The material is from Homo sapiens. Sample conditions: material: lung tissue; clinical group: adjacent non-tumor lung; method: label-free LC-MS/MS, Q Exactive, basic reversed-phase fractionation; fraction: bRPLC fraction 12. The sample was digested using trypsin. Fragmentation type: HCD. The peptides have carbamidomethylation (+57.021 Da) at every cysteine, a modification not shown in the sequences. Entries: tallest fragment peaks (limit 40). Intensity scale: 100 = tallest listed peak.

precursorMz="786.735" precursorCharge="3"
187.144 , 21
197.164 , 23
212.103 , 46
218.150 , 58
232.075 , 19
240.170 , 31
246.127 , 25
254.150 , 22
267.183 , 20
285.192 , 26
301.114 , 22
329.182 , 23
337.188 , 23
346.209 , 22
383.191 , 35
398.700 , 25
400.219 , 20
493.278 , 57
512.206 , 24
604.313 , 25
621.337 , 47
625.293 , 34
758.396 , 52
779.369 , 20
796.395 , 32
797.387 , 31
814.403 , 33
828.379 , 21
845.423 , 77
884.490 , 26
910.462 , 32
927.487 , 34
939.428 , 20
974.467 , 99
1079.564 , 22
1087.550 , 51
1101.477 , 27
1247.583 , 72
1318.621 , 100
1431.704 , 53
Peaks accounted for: 218.150 (y2); 346.209 (y3); 493.278 (y4); 621.337 (y5); 758.396 (y6); 845.423 (y7); 974.467 (y8); 1087.550 (y9); 1247.583 (y10); 1318.621 (y11); 1431.704 (y12); 285.192 (b2); 400.219 (b3); 814.403 (b7); 927.487 (b8); 329.182 (y3-NH3); 604.313 (y5-NH3); 267.183 (b2-H2O); 383.191 (b3-NH3); 796.395 (b7-H2O); 797.387 (b7-NH3); 398.700 (b7-H2O 2+); 910.462 (b8-NH3); 232.075 (internal AC); 301.114 (internal DGQ)
Proposed sequence: (carb)-KIDGQQTIIACIESHQFQAK (0.99)
Mods: carbamylation on the N-terminus | Formula: C101H164N30O33S | Theoretical neutral mass: 2357.1798 Da | Matched intensity: 73% | Cleavages seen: 14 of 19 | Protein: F-actin-capping protein subunit alpha-2 (CAPZA2, P47755) | Location: 147-166 | Protein's organism: Homo sapiens